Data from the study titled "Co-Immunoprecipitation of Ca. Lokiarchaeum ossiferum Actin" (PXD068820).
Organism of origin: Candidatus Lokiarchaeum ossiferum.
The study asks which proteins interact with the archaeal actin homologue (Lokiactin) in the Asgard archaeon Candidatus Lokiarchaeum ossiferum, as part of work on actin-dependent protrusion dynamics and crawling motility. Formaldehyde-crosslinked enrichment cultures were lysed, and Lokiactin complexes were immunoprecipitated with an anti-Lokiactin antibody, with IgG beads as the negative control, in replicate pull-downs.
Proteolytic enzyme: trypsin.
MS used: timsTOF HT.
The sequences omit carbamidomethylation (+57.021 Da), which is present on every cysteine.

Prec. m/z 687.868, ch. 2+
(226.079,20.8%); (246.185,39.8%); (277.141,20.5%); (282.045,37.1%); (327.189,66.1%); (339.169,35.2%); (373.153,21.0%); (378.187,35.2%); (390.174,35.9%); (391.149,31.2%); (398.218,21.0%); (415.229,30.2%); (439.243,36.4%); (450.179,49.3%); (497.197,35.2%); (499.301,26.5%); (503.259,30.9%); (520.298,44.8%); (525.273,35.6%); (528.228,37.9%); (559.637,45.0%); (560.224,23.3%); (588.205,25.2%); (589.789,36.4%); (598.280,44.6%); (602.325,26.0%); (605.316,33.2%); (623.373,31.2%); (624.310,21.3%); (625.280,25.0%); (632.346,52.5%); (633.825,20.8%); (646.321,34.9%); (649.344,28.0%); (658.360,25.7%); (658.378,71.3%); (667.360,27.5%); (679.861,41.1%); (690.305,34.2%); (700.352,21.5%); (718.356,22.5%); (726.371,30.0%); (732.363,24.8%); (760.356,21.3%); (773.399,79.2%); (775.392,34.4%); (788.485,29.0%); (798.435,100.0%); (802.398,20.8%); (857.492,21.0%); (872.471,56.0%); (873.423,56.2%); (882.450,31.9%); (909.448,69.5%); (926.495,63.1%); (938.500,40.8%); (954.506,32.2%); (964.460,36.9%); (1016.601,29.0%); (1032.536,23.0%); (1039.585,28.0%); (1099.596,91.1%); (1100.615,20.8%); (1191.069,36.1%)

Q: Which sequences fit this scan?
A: FQNLVDPSIDVK
Conf.: 0.99
Close rivals: none found

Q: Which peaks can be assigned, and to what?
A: y2 246.185, b3-17 373.153, b3 390.174, b4 503.259, b5 602.325, y11-18^2 605.316, y6 658.378, y7 773.399, y8 872.471, y10 1099.596

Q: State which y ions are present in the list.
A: y2, y6, y7, y8 and y10.

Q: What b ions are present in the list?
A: b3, b4 and b5.

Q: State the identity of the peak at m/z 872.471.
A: The ion y8 gives the peak at m/z 872.471; it corresponds to the last 8 residues (VDPSIDVK), charge 1+.